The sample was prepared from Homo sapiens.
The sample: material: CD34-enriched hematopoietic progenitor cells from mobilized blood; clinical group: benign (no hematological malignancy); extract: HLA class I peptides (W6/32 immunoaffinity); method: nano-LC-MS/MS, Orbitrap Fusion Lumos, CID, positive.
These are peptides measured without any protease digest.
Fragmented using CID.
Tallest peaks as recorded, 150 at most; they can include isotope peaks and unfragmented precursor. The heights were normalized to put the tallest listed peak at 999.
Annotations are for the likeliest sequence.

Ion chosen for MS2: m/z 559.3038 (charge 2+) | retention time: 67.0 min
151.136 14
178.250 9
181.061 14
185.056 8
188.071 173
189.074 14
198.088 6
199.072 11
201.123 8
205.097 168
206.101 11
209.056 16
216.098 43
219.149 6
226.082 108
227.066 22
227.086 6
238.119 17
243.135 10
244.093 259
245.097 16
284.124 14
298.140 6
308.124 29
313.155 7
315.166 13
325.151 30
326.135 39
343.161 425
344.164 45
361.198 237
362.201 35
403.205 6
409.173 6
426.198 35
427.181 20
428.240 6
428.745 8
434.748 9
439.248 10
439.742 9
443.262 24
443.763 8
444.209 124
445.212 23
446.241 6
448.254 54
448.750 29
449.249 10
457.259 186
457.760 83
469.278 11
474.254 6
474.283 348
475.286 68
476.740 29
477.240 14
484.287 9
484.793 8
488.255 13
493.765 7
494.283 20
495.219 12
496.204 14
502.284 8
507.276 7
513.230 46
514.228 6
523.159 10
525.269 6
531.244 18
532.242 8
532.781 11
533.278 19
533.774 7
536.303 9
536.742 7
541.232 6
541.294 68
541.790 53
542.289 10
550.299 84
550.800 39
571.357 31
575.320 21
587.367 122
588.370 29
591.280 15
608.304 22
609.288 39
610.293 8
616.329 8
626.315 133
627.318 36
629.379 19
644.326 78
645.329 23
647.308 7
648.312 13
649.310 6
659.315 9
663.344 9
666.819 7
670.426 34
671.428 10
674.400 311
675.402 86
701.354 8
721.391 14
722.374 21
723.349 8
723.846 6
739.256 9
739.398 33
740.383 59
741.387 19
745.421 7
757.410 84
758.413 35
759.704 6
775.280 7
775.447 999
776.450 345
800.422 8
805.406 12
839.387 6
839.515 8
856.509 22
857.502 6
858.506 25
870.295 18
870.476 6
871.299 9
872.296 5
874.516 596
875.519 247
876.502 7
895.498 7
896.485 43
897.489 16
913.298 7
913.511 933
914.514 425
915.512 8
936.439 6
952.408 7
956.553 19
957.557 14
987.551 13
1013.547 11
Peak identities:
- int(VT), 201.123
- y_1, 205.097
- y_1 M+1, 206.101
- a_2, 216.098
- b_2-H2O, 226.082
- b_2-NH3, 227.066
- b_2-H2O M+1, 227.086
- b_2, 244.093
- b_2 M+1, 245.097
- a_3, 315.166
- b_3-H2O, 325.151
- b_3-NH3, 326.135
- b_3, 343.161
- b_3 M+1, 344.164
- y_2, 361.198
- y_2 M+1, 362.201
- b_4-H2O, 426.198
- b_4-NH3, 427.181
- b_4, 444.209
- b_4 M+1, 445.212
- b_8-H2O^2, 448.254
- b_8-NH3^2, 448.750
- b_8-NH3^2 M+1, 449.249
- b_8^2, 457.259
- b_8^2 M+1, 457.760
- y_3, 474.283
- y_3 M+1, 475.286
- y_8-NH3^2, 493.765
- y_8^2, 502.284
- b_5-H2O, 513.230
- b_5, 531.244
- b_5 M+1, 532.242
- precursor-H2O^2, 550.299
- precursor-H2O^2 M+1, 550.800
- y_4, 587.367
- y_4 M+1, 588.370
- a_6, 616.329
- b_6-H2O, 626.315
- b_6-H2O M+1, 627.318
- b_6, 644.326
- b_6 M+1, 645.329
- y_5, 674.400
- y_5 M+1, 675.402
- b_7-H2O, 739.398
- b_7-NH3, 740.383
- b_7-NH3 M+1, 741.387
- b_7, 757.410
- b_7 M+1, 758.413
- y_6, 775.447
- y_6 M+1, 776.450
- y_7-H2O, 856.509
- y_7, 874.516
- y_7 M+1, 875.519
- b_8-H2O, 895.498
- b_8-NH3, 896.485
- b_8-NH3 M+1, 897.489
- b_8, 913.511
- b_8 M+1, 914.514
- b_8 M+2, 915.512
Peptide matches:
* NEVTSILRW, probability 99%
Mods: none | Formula: C50H80N14O15 | Calculated mass: 1116.5928 Da | Error: +0.3 ppm | Explained intensity: 85% | Source protein: Alkaline phosphatase, tissue-nonspecific isozyme (ALPL, P05186) | Position in protein: 145-153 | Observed mass: 1116.593 Da